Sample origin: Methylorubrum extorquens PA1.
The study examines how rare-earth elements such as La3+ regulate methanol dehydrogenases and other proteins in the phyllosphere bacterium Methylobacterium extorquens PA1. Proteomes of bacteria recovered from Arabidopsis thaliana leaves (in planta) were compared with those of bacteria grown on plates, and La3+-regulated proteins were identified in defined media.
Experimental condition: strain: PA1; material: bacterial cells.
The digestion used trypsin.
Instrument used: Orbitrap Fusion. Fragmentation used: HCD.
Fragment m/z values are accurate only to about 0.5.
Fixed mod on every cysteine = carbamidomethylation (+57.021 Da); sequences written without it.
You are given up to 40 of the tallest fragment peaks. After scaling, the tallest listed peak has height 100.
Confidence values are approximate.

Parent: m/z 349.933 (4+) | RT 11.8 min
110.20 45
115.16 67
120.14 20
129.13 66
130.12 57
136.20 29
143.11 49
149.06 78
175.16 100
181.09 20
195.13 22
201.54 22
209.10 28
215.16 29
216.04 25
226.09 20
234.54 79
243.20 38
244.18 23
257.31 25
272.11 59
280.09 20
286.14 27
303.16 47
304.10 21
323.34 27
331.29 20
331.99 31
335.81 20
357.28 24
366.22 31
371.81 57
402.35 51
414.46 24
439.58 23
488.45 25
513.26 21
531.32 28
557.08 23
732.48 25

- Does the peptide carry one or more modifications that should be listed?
  No, nothing to report.

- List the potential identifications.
  AAAAHGWSNEVKR
Confidence: 99%
Could also be: -

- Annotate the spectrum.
  110.20 imm(H); 115.16 a2; 143.11 b2; 175.16 y1; 303.16 y2; 323.34 y5^2+; 371.81 y9^3+; 402.35 y3; 488.45 y8^2+; 531.32 y4; 557.08 y9^2+; 732.48 y6

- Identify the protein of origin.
  DUF2059 domain-containing protein (KEC54_11435, A0A2N9ATA8), residues 171 to 183; the same sequence is also encoded elsewhere (other genes: 1).

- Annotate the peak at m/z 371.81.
  At m/z 371.81: y9^3+, corresponding to the last 9 residues (HGWSNEVKR), charge 3+.